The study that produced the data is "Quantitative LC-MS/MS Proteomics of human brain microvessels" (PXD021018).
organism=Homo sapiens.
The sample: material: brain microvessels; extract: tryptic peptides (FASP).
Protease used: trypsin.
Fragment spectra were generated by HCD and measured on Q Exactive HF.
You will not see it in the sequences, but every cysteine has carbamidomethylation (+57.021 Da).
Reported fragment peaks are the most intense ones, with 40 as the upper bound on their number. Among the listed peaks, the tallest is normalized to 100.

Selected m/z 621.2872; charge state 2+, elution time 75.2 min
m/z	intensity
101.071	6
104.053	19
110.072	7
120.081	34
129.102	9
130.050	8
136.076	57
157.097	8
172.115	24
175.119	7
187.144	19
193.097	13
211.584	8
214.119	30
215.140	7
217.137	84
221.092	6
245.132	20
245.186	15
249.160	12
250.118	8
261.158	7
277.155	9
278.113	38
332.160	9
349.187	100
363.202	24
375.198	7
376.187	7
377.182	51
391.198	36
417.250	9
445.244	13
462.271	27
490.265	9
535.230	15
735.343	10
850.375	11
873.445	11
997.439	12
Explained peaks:
y2	261.158
y3	375.198
y4	535.230
y6	735.343
y7	850.375
y8	997.439
b2	245.132
y1-H2O	129.102
a2	217.137
int(LFD)	376.187
Imm-M	104.053
Imm-F	120.081
Call: MLFDSICNNK
Chance of being right: 0.95
Could also be: -
PTMs: only the fixed ones
Calculated mass: 1240.5580 Da
Matched intensity: 29%
Bonds covered: 6 of 9
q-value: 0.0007
Species: Homo sapiens
Specificity: one end was not made by the enzyme